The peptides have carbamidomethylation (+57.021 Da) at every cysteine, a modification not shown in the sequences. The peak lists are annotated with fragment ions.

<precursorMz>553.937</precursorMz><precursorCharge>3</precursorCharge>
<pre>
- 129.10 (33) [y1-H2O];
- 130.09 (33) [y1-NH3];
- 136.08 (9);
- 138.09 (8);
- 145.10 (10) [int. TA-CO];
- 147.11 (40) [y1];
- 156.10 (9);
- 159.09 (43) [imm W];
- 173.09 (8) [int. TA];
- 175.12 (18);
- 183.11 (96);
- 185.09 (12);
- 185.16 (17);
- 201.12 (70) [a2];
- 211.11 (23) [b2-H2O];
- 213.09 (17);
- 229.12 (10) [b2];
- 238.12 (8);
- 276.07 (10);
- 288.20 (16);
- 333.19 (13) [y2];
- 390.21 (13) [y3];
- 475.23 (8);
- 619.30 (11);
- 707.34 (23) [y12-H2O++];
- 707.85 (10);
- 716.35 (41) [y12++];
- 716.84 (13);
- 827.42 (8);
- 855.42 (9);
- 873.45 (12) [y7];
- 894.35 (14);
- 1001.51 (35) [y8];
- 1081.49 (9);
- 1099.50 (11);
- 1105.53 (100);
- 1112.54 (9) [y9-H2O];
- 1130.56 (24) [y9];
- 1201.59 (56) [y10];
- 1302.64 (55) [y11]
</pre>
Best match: EVETAEQRPTEGWK
P(correct): 99%
Modifications: none | Theoretical neutral mass: 1658.7900 Da | Share of listed intensity explained: 57% | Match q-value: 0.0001 | Order not shown by the fragments: E1-V2, R8-E11

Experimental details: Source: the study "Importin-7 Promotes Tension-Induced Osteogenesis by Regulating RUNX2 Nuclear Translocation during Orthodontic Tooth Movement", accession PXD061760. The origin of the sample is Rattus norvegicus. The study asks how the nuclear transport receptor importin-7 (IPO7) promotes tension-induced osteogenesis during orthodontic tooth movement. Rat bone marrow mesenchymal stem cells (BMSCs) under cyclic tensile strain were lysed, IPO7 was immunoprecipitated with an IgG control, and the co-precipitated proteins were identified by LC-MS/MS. The digest was prepared with trypsin. MS/MS acquired on Q Exactive. Fragment m/z values are singly charged equivalents where a charge could be assigned, and as recorded otherwise.